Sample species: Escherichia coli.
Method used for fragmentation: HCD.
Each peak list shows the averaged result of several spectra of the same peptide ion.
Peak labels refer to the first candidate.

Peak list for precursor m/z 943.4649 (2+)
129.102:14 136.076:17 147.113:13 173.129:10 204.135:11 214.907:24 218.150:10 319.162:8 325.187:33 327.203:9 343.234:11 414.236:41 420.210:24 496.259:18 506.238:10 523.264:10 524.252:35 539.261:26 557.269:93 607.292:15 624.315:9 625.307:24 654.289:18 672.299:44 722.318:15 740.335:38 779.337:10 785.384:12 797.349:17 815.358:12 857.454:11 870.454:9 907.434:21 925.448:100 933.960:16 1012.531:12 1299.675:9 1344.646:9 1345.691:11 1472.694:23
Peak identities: 414.24 (y4); 1012.53 (b10); 607.29 (b12++ +SN); 1344.65 (b13 +M); 1472.69 (b14 +Q); 785.38 (b15++ +P); 870.45 (y16-H2O++); 136.08 (Imm-Y)
Candidate: AGLGYVHNSLSNMQPQVA
Chance of being right: 90%
PTMs: none; Formula: C81H128N24O26S; Monoisotopic mass: 1884.9152 Da; Bonds covered: 5 of 17; Protein match: Outer membrane protein assembly factor BamA (bamA, P0A940); Residues: 527-544